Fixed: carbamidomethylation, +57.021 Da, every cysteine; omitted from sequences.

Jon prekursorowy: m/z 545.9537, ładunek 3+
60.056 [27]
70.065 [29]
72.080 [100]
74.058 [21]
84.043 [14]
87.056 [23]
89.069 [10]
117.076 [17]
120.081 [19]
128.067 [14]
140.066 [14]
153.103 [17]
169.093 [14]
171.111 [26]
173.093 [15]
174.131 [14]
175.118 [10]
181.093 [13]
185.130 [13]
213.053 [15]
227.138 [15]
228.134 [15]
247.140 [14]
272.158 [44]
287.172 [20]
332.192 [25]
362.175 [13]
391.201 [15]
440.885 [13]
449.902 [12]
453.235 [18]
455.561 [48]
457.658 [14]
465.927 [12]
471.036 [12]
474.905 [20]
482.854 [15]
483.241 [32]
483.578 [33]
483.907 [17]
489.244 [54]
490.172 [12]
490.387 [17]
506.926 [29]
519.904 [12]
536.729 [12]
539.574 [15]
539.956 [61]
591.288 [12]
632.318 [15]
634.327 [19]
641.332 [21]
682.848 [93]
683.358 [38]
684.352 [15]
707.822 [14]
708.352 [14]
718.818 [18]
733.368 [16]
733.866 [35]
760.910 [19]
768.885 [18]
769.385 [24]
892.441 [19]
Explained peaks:
y1	175.118
y5	641.332
y12++	682.848
y13++	733.368
y13+++	489.244
y14++	768.885
b2	171.111
b3	272.158
b2-H2O	153.103
imm P	70.065
imm V	72.080
imm T	74.058
imm E-H2O	84.043
y14++ isotope	769.385
First choice: VATPAQAQEVHSELR [fairly confident]
Modifications: none
Elemental formula: C69H114N22O24
Calculated mass: 1634.8376 Da
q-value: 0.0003
Protein: Triosephosphate isomerase (L484_025239, W9S4U6)
Position in protein: 176-190
Observed mass: 1634.839 Da
Residues whose order the peaks leave open: P4-V10, H11-L14

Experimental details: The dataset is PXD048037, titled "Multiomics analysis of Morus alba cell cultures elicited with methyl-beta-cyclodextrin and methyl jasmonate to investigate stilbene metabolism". organism=Morus alba. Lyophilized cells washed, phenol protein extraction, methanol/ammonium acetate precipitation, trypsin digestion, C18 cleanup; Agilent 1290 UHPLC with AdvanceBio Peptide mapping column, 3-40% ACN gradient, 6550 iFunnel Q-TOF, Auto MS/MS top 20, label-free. Experimental condition: material: suspension culture cells; extract: total protein, phenol extraction, tryptic digest. Enzyme: trypsin. Which instrument and fragmentation? 6550 iFunnel Q-TOF LC/MS and CID.